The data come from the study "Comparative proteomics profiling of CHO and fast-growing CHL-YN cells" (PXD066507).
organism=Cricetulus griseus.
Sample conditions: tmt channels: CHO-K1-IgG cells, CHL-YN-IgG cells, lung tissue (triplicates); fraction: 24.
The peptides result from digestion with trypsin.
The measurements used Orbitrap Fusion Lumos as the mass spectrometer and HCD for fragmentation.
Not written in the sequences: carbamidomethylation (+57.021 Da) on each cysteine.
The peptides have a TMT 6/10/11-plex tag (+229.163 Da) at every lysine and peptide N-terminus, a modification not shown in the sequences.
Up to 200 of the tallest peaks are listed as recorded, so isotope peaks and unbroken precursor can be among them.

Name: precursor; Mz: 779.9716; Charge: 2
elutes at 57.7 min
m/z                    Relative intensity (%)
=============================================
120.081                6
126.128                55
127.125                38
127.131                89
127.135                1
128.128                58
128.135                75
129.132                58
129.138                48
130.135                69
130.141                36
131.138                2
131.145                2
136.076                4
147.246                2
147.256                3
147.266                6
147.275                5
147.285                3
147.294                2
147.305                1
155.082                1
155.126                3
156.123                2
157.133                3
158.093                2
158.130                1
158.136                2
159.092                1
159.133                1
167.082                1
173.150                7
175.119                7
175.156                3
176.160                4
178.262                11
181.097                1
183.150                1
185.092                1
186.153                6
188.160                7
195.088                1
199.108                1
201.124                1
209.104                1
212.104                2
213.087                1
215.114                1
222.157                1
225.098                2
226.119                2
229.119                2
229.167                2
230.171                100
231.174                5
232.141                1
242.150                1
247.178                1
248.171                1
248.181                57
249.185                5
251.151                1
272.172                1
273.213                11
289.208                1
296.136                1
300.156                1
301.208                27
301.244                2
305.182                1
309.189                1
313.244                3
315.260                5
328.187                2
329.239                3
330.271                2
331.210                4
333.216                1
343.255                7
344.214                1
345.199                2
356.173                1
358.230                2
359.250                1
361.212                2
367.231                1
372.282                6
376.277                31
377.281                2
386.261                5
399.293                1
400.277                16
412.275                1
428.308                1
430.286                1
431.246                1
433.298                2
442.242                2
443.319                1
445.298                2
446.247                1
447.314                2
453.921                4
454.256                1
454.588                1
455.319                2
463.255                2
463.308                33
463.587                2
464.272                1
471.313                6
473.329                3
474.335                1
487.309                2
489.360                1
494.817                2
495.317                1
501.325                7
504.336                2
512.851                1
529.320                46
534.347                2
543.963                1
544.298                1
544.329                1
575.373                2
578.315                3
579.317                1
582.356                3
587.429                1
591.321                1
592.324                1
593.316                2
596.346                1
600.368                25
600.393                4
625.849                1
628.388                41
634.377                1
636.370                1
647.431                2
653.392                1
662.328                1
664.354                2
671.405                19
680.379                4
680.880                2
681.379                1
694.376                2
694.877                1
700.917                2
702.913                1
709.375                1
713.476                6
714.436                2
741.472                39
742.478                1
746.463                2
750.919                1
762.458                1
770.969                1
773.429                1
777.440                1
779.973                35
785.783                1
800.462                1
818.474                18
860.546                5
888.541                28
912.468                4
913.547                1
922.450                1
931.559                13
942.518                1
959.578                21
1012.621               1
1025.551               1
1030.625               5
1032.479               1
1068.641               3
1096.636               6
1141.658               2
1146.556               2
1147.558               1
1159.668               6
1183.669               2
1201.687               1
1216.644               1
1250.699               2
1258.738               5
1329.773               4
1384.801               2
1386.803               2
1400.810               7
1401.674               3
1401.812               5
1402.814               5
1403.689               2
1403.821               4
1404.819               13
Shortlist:
  AVEVLFAHSK (prob. 0.99)
Formula: C67[13C]8H121N15[15N]2O18; Theoretical neutral mass: 1557.9285 Da; Error: +0.1 ppm; Cleavages seen: 9 of 9; From protein: Ribosomal L1 domain-containing protein 1 (Rsl1d1, G3GWL7); Organism: Cricetulus griseus
Marked peaks: F immonium 120.081 | reporter ion 126.128 | reporter ion 127.125 | reporter ion 127.131 | reporter ion 127.135 | reporter ion 128.128 | reporter ion 128.135 | reporter ion 129.132 | reporter ion 129.138 | reporter ion 130.135 | reporter ion 130.141 | reporter ion 131.138 | reporter ion 131.145 | VE-CO internal 201.124 | AH internal 209.104 | HS internal 225.098 | VE internal 229.119 | cleaved tag 230.171 | cleaved tag iso1 231.174 | a1 273.213 | AHS internal 296.136 | b1 301.208 | VEV internal 328.187 | FAH internal 356.173 | y1-NH3 359.250 | a2 372.282 | y1 376.277 | y1 iso1 377.281 | b2 400.277 | y2-H2O 445.298 | y2 463.308 | a3 501.325 | b3 529.320 | y3-H2O 582.356 | y3 600.368 | a4 600.393 | b4 628.388 | y4-H2O 653.392 | y4 671.405 | a5 713.476 | b5 741.472 | b5 iso1 742.478 | prec-H2O 2+ 770.969 | prec 2+ 779.973 | y5-H2O 800.462 | y5 818.474 | a6 860.546 | b6 888.541 | y6-H2O 913.547 | y6 931.559 | b7 959.578 | y7-H2O 1012.621 | y7 1030.625 | a8 1068.641 | b8 1096.636 | y8-H2O 1141.658 | y8 1159.668 | b9 1183.669 | y9 1258.738